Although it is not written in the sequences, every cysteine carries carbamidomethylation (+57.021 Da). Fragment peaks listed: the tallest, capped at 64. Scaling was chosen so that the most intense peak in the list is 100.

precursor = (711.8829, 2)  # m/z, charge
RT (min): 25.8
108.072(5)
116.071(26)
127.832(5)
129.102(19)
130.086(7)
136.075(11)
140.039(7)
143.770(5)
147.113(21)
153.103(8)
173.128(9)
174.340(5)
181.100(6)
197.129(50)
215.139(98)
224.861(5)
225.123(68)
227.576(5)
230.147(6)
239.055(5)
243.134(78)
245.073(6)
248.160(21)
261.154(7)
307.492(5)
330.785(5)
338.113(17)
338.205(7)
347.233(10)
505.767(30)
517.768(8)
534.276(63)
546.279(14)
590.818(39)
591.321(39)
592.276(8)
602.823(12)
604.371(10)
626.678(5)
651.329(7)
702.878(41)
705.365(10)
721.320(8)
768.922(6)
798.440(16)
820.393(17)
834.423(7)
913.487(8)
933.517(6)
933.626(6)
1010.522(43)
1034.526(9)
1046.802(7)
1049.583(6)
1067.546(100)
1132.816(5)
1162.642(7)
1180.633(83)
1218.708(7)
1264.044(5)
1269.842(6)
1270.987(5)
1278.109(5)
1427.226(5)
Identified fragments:
  147.113 y1
  248.160 y2
  347.233 y3
  604.371 y5
  798.440 y7
  1010.522 y9
  505.767 y9++
  1067.546 y10
  534.276 y10++
  1180.633 y11
  590.818 y11++
  243.134 b2
  129.102 y1-H2O
  130.086 y1-NH3
  230.147 y2-H2O
  225.123 b2-H2O
  338.205 b3-H2O
  116.071 a1
  215.139 a2
  702.878 precursor-H2O++
  591.321 y11++ M+1
What it could be: {"[Acetyl]-TVIGPDGHKEVTK": "very high"}
Modifications: acetylation on the N-terminus
Calculated mass: 1421.7514 Da
Precursor error: -0.1 ppm
Cleavages seen: 8 of 12
Species: Homo sapiens
Order taken from the database: T1-V2, P5-D6, G7-H8, K9-E10

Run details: The sample material stems from Homo sapiens. Digested with trypsin. Ion dissociation was performed by HCD.